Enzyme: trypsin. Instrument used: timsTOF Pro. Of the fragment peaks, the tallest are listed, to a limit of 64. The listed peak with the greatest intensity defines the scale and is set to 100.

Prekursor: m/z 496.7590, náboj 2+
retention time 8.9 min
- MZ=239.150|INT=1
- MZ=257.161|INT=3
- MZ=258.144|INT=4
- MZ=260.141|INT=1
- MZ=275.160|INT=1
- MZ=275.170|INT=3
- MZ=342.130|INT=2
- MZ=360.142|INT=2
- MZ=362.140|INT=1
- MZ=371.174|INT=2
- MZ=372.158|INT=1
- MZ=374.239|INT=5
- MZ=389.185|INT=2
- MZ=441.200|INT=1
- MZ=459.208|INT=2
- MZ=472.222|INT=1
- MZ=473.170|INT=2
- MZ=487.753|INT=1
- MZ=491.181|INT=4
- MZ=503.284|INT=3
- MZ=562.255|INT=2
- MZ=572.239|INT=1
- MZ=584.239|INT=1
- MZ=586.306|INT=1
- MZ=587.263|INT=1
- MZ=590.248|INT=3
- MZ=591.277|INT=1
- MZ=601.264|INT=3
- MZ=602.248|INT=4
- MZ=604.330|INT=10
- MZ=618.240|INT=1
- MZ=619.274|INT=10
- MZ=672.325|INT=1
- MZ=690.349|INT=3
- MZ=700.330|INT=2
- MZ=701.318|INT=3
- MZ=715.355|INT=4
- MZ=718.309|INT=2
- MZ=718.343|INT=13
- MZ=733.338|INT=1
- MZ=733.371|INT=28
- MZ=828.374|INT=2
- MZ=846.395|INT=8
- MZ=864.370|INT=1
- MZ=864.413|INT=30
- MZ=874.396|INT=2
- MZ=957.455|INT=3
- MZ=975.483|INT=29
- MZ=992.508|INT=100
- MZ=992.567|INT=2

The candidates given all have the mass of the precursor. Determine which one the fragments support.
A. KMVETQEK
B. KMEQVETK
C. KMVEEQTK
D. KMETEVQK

Candidate D. b and y ions matched to peaks: 4 for A, 6 for B, 4 for C and 11 for D.

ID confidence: firm, 99%
Peaks accounted for:
* 257.161 = y2-H2O
* 258.144 = y2-NH3
* 260.141 = b2
* 275.170 = y2
* 342.130 = internal ETE-H2O
* 360.142 = internal ETE
* 362.140 = internal MET
* 371.174 = b3-H2O
* 372.158 = b3-NH3
* 374.239 = y3
* 389.185 = b3
* 459.208 = internal ETEV
* 472.222 = b4-H2O
* 487.753 = p-H2O++
* 491.181 = internal METE
* 503.284 = y4
* 591.277 = a5
* 601.264 = b5-H2O
* 602.248 = b5-NH3
* 604.330 = y5
* 619.274 = b5
* 690.349 = a6
* 700.330 = b6-H2O
* 701.318 = b6-NH3
* 715.355 = y6-H2O
* 718.343 = b6
* 733.371 = y6
* 846.395 = b7
* 864.413 = y7
* 992.508 = p